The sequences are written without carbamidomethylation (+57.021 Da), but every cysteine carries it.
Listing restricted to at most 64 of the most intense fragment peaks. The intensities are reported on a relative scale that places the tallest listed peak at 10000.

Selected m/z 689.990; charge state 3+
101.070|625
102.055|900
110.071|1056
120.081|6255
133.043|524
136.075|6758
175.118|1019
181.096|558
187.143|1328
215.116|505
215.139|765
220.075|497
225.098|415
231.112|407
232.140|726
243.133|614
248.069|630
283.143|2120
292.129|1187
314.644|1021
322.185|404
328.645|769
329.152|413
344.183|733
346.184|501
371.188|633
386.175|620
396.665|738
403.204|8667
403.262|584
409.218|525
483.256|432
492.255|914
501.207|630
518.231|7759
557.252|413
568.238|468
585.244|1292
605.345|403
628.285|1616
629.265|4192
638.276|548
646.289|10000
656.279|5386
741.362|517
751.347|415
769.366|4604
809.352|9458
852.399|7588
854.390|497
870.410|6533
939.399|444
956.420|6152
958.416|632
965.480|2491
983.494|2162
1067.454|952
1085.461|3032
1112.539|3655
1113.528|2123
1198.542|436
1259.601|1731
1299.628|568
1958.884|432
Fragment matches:
175.12	y(1) +R
232.14	y(2) +G
346.18	y(3) +N
403.20	y(4) +G
518.23	y(5) +D
646.29	y(6) +Q
809.35	y(7) +Y
956.42	y(8) +F
1085.46	y(9) +E
1198.54	y(10) +L
248.07	b(2) +CS
585.24	b(5) +LSH
656.28	b(6) +A
328.65	b(6)^2
769.37	b(7) +I
870.41	b(8) +T
983.49	b(9) +L
492.26	b(9)^2
1112.54	b(10) +E
1259.60	b(11) +F
215.12	y(2)-17
329.15	y(3)-17
386.18	y(4)-17
501.21	y(5)-17
628.29	y(6)-18
629.27	y(6)-17
314.64	y(6)-18^2
396.67	y(7)-17^2
939.40	y(8)-17
1067.45	y(9)-18
638.28	b(6)-18
751.35	b(7)-18
852.40	b(8)-18
965.48	b(9)-18
133.04	a(1)
220.08	a(2)
557.25	a(5)
187.14	int. IT-28
215.14	int. IT
225.10	int. SH
243.13	int. LE
292.13	int. YQ
322.19	int. HAI
344.18	int. TLE
409.22	int. LSHA
568.24	int. EFYQ
101.07	Imm-Q
102.06	Imm-E
110.07	Imm-H
120.08	Imm-F
136.08	Imm-Y
Candidates:
* CSLSHAITLEFYQDGNGR, 99%
PTMs: only the fixed ones
Chemical formula: C88H134N26O30S
Explained intensity: 92%
Cleavages seen: 14 of 17
Measured neutral mass: 2066.948 Da
Order taken from the database: C1-S2, L3-H5

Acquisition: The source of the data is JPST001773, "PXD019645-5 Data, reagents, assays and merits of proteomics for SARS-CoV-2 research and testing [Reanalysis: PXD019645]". Proteins were subjected to digestion with trypsin. Run on Orbitrap Fusion Lumos.